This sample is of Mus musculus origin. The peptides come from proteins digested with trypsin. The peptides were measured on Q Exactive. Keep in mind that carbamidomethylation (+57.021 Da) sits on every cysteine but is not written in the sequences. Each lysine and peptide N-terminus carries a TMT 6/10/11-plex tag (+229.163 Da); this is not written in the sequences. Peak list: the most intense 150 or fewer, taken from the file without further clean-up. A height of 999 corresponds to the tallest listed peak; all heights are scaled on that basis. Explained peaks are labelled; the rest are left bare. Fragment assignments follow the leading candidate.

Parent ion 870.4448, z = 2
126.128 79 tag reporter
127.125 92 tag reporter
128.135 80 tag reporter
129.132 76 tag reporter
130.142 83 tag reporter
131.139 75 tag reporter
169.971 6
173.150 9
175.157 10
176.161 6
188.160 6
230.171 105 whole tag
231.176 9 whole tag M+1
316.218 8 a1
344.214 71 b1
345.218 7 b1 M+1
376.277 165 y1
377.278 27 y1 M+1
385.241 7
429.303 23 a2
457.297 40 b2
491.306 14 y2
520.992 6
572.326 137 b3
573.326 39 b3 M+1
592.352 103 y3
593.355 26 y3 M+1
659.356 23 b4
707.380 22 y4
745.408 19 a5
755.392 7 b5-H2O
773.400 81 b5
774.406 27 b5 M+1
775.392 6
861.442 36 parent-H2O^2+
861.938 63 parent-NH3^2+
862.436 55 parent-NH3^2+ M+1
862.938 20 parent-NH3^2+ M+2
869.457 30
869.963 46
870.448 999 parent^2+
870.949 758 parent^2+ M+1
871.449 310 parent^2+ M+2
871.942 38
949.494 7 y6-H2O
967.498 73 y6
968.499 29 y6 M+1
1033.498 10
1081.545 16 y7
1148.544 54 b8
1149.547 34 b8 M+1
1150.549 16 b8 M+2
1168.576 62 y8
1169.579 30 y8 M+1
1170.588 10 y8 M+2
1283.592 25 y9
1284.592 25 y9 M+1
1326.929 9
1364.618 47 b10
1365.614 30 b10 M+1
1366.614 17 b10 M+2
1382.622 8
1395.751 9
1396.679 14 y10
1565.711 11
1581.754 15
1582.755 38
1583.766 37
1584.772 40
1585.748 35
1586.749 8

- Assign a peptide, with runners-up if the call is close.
  NIDSNPYDTDK
Posterior probability: 0.99
Could also be: none found

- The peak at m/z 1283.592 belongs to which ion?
  m/z 1283.592 is y9: the last 9 residues (DSNPYDTDK), charge 1+.

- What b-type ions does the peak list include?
  b1, b2, b3, b4, b5, b8 and b10.

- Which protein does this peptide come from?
  Vesicle-fusing ATPase (Nsf, P46460), residues 106 to 116.